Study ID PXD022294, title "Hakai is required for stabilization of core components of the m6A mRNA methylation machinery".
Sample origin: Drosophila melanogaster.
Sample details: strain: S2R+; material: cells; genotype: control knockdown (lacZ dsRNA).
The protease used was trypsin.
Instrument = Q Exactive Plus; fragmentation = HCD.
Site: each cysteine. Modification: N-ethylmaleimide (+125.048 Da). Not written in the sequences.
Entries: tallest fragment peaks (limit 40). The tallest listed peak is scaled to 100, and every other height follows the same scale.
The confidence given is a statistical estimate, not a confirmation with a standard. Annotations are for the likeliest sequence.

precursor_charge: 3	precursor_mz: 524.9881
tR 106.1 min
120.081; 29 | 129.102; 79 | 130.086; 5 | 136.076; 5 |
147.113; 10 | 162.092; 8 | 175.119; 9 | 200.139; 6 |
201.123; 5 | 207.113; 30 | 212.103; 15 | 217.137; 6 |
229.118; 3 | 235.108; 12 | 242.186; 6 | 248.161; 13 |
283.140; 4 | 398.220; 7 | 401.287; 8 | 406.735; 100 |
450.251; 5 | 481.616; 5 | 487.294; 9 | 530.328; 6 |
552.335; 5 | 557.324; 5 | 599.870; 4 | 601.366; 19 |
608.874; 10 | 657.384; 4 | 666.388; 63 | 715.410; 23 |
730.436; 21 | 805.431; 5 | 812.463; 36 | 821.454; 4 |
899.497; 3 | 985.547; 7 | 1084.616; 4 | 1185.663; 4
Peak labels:
147.11  y1+ +K
248.16  y2+ +T
552.34  y9++
608.87  y10++ +L
666.39  y11++ +D
730.44  y12++ +K
487.29  y12+++
242.19  b2+ +LK
557.32  b9++
129.10  y1-H2O+
130.09  y1-NH3+
599.87  y10-H2O++
657.38  y11-H2O++
136.08  immonium Y
What it could be:
1. LKDLYIRPNIVTK, almost certain
PTMs: none
Molecular formula: C73H125N19O19
Theoretical neutral mass: 1571.9399 Da
Precursor mass error: +1.6 ppm
Bond coverage: 7 of 12
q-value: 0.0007
Protein: FACT complex subunit spt16 (dre4, Q8IRG6)
Residues: 668-680
Organism: Drosophila melanogaster
Observed mass: 1571.942 Da
Order not fixed by the main ion series: Y5-N9, I10-V11
Likely also present: FSPNAELIR/2 at m/z 523.79, with y1+ 175.12, b2+ 235.11, y3+ 401.29, y4+ 530.33, y5+ 601.37, y6+ 715.41, y7+ 812.46, y8+ 899.50